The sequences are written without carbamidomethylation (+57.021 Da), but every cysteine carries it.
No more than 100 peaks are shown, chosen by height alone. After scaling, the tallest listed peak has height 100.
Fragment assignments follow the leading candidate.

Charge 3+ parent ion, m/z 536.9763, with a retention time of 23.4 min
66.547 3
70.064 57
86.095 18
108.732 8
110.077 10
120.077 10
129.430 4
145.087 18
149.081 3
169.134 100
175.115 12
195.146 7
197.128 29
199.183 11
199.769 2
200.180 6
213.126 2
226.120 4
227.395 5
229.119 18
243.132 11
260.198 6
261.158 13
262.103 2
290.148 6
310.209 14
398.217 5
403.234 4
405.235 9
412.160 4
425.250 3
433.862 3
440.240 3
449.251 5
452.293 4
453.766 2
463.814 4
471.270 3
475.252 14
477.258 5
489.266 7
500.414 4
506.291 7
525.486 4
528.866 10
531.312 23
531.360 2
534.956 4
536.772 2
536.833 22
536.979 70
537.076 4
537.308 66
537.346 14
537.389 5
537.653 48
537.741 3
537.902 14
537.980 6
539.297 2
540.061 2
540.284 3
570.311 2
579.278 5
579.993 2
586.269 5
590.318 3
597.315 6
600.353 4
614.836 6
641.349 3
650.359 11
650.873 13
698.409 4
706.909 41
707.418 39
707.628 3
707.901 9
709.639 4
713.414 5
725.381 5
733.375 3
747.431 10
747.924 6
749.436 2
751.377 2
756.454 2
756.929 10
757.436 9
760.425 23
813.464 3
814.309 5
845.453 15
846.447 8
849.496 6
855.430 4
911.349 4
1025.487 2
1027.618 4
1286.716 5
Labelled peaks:
- y5, 590.32
- y7, 760.43
- y8^2, 449.25
- y11^2, 614.84
- y12^2, 650.36
- y13^2, 706.91
- b2, 197.13
- b3, 310.21
- b5, 452.29
- b8, 849.50
- b8^2, 425.25
- b9^2, 453.77
- y8-H2O^2, 440.24
- y10-H2O^2, 570.31
- y12-H2O^2, 641.35
- y14-H2O^2, 747.43
- a2, 169.13
- parent-NH3^3, 531.31
- parent^3, 536.98
- FL internal, 261.16
- AAF internal, 290.15
- FLH internal, 398.22
- LAAF internal, 403.23
- immonium P, 70.06
- immonium L/I, 86.10
- immonium F, 120.08
- parent^3 M+1, 537.31
Suggested sequence: PVLAAFLHGISNNKK - very strong
Molecular formula: C74H121N21O19
Matched intensity: 51%
Bond coverage: 8 of 14
Observed mass: 1607.907 Da

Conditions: Digestion protease: trypsin. Tandem mass spectra were obtained by CID.